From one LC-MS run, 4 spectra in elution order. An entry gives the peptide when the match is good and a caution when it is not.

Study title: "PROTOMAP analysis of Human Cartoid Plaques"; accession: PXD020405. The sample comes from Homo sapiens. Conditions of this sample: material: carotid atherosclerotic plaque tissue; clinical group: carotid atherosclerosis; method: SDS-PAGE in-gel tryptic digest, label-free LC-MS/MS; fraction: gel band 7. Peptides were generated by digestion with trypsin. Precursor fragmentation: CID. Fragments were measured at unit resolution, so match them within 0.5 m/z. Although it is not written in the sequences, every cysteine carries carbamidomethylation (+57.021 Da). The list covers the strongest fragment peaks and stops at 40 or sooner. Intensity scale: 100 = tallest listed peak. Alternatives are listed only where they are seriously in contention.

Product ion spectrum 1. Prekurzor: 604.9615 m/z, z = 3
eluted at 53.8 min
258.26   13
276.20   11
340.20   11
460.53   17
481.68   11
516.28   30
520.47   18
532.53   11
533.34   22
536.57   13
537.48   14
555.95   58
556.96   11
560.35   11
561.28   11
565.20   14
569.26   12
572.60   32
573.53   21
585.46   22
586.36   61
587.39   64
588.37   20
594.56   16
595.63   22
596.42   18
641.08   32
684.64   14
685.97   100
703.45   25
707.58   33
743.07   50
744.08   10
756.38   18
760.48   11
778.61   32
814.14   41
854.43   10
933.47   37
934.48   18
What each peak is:
533.34	y5
703.45	y7
565.20	y12^2+
707.58	y14^2+
743.07	y15^2+
778.61	y16^2+
814.14	y17^2+
520.47	b11^2+
555.95	b12^2+
641.08	b14^2+
684.64	b15^2+
756.38	y8-H2O
516.28	y11^2+ or y5-NH3
586.36	y18^3+ or y6-H2O
Top hit: GEAAAERPGEAAVASS(+27.99)PSK
Probability: 0.35
Lower-ranked matches: GEAAAERPGEAAVASSPS(+27.99)K 0.35; GEAAAERPGEAAVAS(+27.99)SPSK 0.20
Taxon: Homo sapiens
Neutral mass: 1811.863 Da

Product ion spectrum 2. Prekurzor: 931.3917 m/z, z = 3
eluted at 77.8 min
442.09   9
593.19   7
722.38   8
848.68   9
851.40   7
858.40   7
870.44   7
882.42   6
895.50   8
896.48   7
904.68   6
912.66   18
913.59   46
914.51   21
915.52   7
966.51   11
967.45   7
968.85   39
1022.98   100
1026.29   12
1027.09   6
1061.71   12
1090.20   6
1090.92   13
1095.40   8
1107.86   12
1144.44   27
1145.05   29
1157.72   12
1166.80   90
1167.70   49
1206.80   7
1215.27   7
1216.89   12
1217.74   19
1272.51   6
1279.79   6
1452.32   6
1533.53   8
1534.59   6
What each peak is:
593.19	y5
722.38	y6
851.40	y7
966.51	y8
1095.40	y9
1026.29	y17^2+
1061.71	y18^2+
1166.80	y20^2+
1217.74	y21^2+
913.59	b16^2+
1272.51	y22-H2O^2+
442.09	b4-H2O
967.45	y8 M+1
Top hit: ETQTPLATHQ(+0.98)SEEDEEDEEMVESK
Probability: 0.40
Lower-ranked matches: ETQTPLATHQSEEDEEDEEMVESK at M+1 0.40
Neutral mass: 2791.153 Da

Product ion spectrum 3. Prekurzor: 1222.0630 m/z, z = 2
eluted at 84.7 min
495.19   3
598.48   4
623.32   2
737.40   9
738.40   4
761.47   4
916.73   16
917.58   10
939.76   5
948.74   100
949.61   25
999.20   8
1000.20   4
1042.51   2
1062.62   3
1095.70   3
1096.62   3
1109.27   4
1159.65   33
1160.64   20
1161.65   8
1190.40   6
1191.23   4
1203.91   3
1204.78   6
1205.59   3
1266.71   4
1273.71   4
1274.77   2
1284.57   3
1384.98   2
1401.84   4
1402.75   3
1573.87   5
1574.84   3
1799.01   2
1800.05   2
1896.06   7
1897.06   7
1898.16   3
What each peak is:
598.48	y6
761.47	y7
1062.62	y10
1159.65	y11
1273.71	y12
1401.84	y13
1573.87	y15
1799.01	y18
1896.06	y19
948.74	y19^2+
999.20	y20^2+
1109.27	y22^2+
1042.51	b11
1284.57	b13
1266.71	b13-H2O
1160.64	y11 M+1
1274.77	y12 M+1
1402.75	y13 M+1
1574.84	y15 M+1
1800.05	y18 M+1
1897.06	y19 M+1
Top hit: EPGYTPPGAGN(+0.98)QNPPGM(+15.99)YPVTGPK
Probability: 0.55
Lower-ranked matches: EPGYTPPGAGN(+0.98)QNPP(+15.99)GMYPVTGPK 0.20; EPGYTPPGAGNQN(+0.98)PPGM(+15.99)YPVTGPK 0.10
Taxon: Homo sapiens
Neutral mass: 2442.111 Da

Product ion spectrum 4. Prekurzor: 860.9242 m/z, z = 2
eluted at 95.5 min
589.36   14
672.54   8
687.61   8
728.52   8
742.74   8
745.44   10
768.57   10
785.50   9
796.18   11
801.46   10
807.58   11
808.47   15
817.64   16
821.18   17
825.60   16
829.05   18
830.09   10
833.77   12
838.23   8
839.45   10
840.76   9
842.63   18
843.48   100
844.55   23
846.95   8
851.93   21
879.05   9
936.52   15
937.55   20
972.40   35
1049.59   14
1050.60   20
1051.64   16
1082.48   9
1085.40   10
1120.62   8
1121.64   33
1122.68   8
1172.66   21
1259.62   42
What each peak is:
589.36	y5
807.58	y7
936.52	y8
1049.59	y9
1120.62	y10
785.50	b7
672.54	b6 or y12-H2O^2+
851.93	precursor-H2O^2+
Top hit: TQ(+0.98)EQLALEM(+15.99)AELTAR
Probability: 0.40
Lower-ranked matches: TQEQ(+0.98)LALEM(+15.99)AELTAR 0.25
Neutral mass: 1719.834 Da